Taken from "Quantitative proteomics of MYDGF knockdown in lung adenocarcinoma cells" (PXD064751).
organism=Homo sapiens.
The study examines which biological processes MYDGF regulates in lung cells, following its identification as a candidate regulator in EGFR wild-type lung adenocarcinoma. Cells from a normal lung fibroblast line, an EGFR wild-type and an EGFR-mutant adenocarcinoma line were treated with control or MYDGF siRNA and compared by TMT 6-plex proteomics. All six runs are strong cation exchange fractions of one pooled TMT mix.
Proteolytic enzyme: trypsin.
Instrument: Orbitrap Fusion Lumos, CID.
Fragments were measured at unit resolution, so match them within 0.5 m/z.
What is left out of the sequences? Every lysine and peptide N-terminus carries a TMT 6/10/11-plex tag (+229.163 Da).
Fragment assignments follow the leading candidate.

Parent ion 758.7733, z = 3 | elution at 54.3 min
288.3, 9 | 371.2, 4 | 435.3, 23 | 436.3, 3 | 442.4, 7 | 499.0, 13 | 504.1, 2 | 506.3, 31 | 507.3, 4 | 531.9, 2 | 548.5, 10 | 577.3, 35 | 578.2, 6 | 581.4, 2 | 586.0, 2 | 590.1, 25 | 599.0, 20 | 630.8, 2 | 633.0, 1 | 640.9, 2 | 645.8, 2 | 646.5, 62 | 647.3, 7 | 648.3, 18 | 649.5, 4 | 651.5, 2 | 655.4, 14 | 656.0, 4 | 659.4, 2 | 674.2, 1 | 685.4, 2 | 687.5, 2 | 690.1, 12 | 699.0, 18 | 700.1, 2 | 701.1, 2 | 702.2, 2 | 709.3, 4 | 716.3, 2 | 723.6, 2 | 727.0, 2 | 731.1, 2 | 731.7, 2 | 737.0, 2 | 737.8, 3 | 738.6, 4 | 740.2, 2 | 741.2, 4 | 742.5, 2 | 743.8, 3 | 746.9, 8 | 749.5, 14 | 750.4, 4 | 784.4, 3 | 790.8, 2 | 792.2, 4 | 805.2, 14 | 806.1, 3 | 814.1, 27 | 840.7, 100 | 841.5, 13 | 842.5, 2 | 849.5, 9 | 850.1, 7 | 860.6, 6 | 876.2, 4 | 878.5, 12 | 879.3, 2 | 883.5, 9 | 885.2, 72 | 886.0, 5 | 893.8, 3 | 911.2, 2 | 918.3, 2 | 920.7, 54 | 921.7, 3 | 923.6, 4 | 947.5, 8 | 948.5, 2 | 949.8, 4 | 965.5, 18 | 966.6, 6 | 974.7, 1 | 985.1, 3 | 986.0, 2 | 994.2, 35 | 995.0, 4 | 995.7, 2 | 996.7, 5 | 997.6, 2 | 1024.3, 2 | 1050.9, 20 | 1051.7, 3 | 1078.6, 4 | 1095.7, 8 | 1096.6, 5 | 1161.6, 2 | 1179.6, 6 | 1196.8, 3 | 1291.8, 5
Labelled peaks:
- y2 +LR, 288.3
- y3 +M(ox), 435.3
- y4 +A, 506.3
- y5 +A, 577.3
- y6 +A, 648.3
- y7 +T, 749.5
- y8 +E, 878.5
- y9 +S, 965.5
- y10 +L, 1078.6
- y11 +T, 1179.6
- b5, 784.4
- b6 +V, 883.5
- b7 +I, 996.7
- b7++, 499.0
- b8 +V, 1095.7
- b8++, 548.5
- b9 +T, 1196.8
- b9++, 599.0
- b11++ +LS, 699.0
- b13++ +ET, 814.1
- b14++ +A, 849.5
- b15++ +A, 885.2
- b16++ +A, 920.7
- b17++ +M(ox), 994.2
- b18++ +L, 1050.9
- b10-H2O, 1291.8
- b10-H2O++, 646.5
- b11-H2O++, 690.1
- b13-H2O++, 805.2
- b14-H2O++, 840.7
- b9-H2O++ or y11++, 590.1
- b4 or b10++, 655.4
- y3 iso1, 436.3
- y4 iso1, 507.3
- y5 iso1, 578.2
- y6 iso1, 649.5
- y7 iso1, 750.4
- y9 iso1, 966.6
- b7 iso1, 997.6
- b8 iso1, 1096.6
Call: QLALEVIVTLSETAAAM(ox)LR
Posterior probability: 98%
Molecular formula: C97[13C]4H177N24[15N]O31S | Calculated monoisotopic mass: 2273.2868 Da | Precursor mass error: +5.0 ppm | Intensity explained: 80% | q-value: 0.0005 | Source protein: Importin-5 (IPO5, O00410) | Location: 277-295 | Species: Homo sapiens | Precursor neutral mass: 2273.298 Da | Residues whose order the peaks leave open: Q1-E5